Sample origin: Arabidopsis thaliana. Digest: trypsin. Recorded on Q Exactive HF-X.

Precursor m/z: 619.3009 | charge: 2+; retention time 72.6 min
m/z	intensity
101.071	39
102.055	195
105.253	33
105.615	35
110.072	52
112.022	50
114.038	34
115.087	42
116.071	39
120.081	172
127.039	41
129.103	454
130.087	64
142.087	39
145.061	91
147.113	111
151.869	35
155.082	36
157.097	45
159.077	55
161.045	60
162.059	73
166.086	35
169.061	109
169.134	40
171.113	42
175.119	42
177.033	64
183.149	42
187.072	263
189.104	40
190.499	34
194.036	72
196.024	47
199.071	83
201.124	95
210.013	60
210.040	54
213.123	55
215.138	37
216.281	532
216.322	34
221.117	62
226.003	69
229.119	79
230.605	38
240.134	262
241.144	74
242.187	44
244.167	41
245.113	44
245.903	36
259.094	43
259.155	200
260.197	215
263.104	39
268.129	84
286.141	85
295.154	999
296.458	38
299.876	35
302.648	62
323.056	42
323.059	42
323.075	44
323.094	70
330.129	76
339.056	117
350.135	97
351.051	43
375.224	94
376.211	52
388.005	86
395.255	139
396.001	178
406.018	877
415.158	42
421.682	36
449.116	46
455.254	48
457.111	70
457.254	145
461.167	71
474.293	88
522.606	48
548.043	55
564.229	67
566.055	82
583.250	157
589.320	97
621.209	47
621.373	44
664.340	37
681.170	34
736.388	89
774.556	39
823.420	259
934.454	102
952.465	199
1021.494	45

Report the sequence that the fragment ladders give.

Charge 2+ and m/z 619.3009 put the neutral mass of the precursor at 1236.587 Da.

y series, read from the C-terminus, starting from water plus a proton (19.018):
y1 147.113: +128.095 = K
y2 260.197: +113.084 = L/I
y3 375.224: +115.027 = D
y4 474.293: +99.069 = V
y5 589.320: +115.027 = D
y6 736.388: +147.068 = F
y7 823.420: +87.032 = S
y8 952.465: +129.045 = E
Mass difference, last y ion to MH+: 285.13 = possibly E + R, or V + W (order not shown)

b series, reading in from the N-terminus, initial value a proton (1.007):
b 187.072: +186.065 = possibly W, or A + D, or E + G (order not shown)
b 286.141: +99.069 = V

What the steps support is <gap 186.065>VESFDVDLK; they leave the rest open. Each L may be isoleucine.

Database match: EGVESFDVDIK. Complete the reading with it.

EG weighs 186.064, for the gap of 186.065.
The whole peptide comes to 1236.587 Da, against 1236.587 measured.

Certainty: 0.99
Matched peaks:
m/z 102.055: a(1)
m/z 120.081: immonium F
m/z 129.103: y(1)-H2O
m/z 130.087: y(1)-NH3
m/z 147.113: y(1)
m/z 159.077: a(2)
m/z 169.061: b(2)-H2O
m/z 187.072: b(2)
m/z 242.187: y(2)-H2O
m/z 260.197: y(2)
m/z 268.129: b(3)-H2O
m/z 286.141: b(3)
m/z 330.129: int(DVD)
m/z 350.135: int(SFD)
m/z 375.224: y(3)
m/z 474.293: y(4)
m/z 589.320: y(5)
m/z 736.388: y(6)
m/z 823.420: y(7)
m/z 934.454: y(8)-H2O
m/z 952.465: y(8)